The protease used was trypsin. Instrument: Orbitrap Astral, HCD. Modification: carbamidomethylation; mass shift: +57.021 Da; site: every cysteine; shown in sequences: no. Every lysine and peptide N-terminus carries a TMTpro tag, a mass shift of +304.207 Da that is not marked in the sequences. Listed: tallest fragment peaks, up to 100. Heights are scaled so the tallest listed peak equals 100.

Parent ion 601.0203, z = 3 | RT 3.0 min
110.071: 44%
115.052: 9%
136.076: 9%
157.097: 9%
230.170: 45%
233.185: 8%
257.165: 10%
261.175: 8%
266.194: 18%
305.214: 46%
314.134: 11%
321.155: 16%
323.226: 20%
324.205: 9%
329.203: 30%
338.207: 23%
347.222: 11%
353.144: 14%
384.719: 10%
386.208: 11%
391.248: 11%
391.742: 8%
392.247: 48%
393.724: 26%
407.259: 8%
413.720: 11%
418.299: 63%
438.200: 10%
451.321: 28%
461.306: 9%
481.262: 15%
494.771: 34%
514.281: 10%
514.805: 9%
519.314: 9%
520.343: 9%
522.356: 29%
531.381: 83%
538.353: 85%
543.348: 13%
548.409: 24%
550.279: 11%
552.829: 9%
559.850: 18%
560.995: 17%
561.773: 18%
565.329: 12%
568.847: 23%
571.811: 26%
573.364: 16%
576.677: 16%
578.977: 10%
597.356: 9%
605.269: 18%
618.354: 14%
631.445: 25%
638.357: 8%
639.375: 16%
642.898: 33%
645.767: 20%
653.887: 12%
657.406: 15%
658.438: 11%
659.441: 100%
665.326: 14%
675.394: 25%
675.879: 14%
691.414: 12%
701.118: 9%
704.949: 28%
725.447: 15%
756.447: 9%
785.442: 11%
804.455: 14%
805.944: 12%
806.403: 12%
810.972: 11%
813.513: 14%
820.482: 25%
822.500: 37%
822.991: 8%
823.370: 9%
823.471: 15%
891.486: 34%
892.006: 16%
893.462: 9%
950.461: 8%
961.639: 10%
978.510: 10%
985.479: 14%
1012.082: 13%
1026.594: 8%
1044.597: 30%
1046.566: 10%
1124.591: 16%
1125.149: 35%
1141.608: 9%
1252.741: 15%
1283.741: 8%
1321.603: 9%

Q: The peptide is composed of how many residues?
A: 11 residues in total.

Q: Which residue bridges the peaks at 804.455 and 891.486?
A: A difference of 87.031 is observed; it matches serine (S), residue mass 87.032.

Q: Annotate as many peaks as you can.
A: 110.07 [immonium H] | 305.21 [cleaved tag] | 314.13 [int. PSE] | 329.20 [y3-18^2] | 338.21 [y3^2] | 393.72 [y4-18^2] | 418.30 [b1] | 451.32 [y1] | 494.77 [y6^2] | 514.28 [y7-18^2] | 520.34 [y2-18] | 531.38 [b2] | 538.35 [y2] | 571.81 [y8^2] | 605.27 [int. PGPSEH] | 631.45 [a3] | 657.41 [y3-18] | 659.44 [b3] | 804.46 [y4] | 813.51 [b5] | 891.49 [y5]

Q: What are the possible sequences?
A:
* LLQPGPSEHSK | near certain, 99%

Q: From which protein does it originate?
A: 2-5A-dependent ribonuclease (RNASEL, Q05823), residues 617 to 627.

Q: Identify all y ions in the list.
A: y1, y2, y3, y4, y5, y6 and y8.

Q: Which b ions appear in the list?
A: b1, b2, b3 and b5.

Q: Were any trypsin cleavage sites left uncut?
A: No.